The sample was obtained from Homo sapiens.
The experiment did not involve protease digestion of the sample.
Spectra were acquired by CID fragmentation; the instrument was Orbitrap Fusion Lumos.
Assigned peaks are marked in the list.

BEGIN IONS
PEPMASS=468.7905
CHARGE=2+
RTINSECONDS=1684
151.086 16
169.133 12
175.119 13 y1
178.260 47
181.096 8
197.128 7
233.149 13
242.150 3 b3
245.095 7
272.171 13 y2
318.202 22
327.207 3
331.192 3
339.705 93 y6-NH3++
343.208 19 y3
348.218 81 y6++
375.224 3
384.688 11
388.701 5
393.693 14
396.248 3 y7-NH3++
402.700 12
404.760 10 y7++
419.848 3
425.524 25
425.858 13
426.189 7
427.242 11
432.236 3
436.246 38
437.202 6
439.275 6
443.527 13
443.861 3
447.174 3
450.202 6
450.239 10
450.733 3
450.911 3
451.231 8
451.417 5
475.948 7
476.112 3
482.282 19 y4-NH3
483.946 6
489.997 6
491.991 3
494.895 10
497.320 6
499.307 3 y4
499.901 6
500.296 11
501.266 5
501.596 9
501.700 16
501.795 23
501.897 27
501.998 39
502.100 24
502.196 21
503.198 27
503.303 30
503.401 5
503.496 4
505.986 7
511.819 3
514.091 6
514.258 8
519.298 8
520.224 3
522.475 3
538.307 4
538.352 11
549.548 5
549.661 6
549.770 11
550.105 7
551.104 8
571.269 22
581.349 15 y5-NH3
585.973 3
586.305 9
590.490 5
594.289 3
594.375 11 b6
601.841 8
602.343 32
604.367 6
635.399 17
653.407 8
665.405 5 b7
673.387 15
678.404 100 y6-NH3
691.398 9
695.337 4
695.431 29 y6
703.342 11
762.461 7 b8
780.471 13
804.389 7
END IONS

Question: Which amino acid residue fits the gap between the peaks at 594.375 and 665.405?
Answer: The spacing of 71.030 matches alanine (A), whose residue mass is 71.037.

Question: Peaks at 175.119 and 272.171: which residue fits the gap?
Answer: The difference is 97.052, which corresponds to proline (P), residue mass 97.053.

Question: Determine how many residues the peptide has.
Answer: Its length is 9 residues.

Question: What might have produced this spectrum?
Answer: AGIPVRAPR
Assignment confidence: firm, 99%